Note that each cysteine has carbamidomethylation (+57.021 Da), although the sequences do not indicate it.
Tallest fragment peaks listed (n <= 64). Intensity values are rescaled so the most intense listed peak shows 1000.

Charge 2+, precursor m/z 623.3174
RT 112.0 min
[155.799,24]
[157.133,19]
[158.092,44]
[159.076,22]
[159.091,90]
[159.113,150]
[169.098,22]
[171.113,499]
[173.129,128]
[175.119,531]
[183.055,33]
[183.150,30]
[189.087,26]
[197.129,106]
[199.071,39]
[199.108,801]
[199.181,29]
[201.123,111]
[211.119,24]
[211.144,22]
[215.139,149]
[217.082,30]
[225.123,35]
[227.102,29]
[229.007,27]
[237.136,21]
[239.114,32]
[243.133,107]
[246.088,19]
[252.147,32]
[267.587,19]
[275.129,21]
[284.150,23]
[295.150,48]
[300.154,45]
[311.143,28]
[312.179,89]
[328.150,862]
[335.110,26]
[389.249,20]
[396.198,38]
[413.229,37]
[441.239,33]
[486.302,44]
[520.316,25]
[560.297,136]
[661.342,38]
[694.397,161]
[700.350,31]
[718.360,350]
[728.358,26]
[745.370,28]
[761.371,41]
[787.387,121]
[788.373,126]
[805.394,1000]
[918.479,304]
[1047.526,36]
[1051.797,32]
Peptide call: [+27.9949]-GLEISGTFTHR - probable
Mods: formylation on the N-terminus
Precursor mass error: +4.2 ppm
Share of listed intensity explained: 82%
Cleavages seen: 9 of 10
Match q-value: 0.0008
From protein: AP-2 complex subunit beta (Ap2b1, Q9DBG3)
Location: 722-732
Precursor neutral mass: 1244.620 Da
Matched peaks:
158.092: y1-NH3
159.076: int. GT
171.113: a2
173.129: int. IS-CO
175.119: y1
199.108: b2
201.123: int. IS
211.119: int. TH-CO
215.139: int. LE-CO
225.123: int. LE-H2O
239.114: int. TH
243.133: int. LE
295.150: y2-NH3
300.154: a3
312.179: y2
328.150: b3
396.198: y3-NH3
413.229: y3
441.239: b4
560.297: y4
661.342: y5
700.350: y6-H2O
718.360: y6
787.387: y7-H2O
788.373: y7-NH3
805.394: y7
918.479: y8
1047.526: y9

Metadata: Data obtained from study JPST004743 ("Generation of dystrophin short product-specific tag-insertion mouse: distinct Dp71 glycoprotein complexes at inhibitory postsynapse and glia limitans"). Source species: Mus musculus. The study built a mouse with a hemagglutinin (HA) tag inserted specifically into the short dystrophin product Dp71, to follow native Dp71 expression in the brain. Anti-HA pull-downs were used to find Dp71 binding partners in synaptic and glial complexes. The one run deposited comes from the tag-insertion (transgenic) mouse. The digestion used trypsin. MS/MS on Q Exactive, fragmentation by HCD.